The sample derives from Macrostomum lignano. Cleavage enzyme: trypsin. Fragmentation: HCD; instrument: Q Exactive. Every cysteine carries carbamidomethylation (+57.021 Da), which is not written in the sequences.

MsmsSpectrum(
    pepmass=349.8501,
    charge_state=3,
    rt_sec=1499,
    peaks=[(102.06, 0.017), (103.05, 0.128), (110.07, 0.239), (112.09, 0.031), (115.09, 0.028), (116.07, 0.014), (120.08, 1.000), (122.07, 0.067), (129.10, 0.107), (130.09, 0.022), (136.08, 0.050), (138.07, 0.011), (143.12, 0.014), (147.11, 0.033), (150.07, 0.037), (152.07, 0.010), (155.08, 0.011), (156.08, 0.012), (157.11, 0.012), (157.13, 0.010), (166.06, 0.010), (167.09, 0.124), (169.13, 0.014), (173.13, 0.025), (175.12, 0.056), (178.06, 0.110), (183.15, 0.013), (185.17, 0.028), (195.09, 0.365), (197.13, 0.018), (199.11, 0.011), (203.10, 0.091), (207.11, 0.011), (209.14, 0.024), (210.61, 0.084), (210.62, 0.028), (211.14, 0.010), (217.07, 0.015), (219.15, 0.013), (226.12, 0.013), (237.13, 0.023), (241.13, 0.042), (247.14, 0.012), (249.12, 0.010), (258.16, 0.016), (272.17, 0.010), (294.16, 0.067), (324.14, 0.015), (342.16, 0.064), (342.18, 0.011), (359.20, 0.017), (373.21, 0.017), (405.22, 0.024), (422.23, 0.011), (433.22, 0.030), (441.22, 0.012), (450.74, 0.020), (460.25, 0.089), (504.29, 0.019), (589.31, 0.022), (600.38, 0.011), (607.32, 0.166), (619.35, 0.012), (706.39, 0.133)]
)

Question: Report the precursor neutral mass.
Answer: The m/z less the proton mass (1.00728), all multiplied by 3, is 1046.528 Da.

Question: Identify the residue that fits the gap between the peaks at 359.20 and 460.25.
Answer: A gap of 101.05 fits threonine (T), residue mass 101.05.

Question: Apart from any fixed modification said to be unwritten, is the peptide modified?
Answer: No modifications to list.

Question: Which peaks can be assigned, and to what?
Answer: 203.10 (y2) | 359.20 (y3) | 460.25 (y4) | 607.32 (y5) | 706.39 (y6) | 422.23 (y7^2) | 450.74 (y8^2) | 342.16 (b3) | 441.22 (b4) | 342.18 (y3-NH3) | 589.31 (y5-H2O) | 324.14 (b3-H2O) | 167.09 (internal GH-CO) | 195.09 (internal GH) | 209.14 (internal HV-CO) | 219.15 (internal VF-CO) | 237.13 (internal HV) | 247.14 (internal VF) | 249.12 (internal FT) | 258.16 (internal TR) | 294.16 (internal GHV) | 405.22 (internal FTR) | 504.29 (internal VFTR) | 110.07 (imm(H)) | 112.09 (imm(R-NH3)) | 120.08 (imm(F))

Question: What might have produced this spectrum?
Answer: FGHVFTRPS (firm, 99%)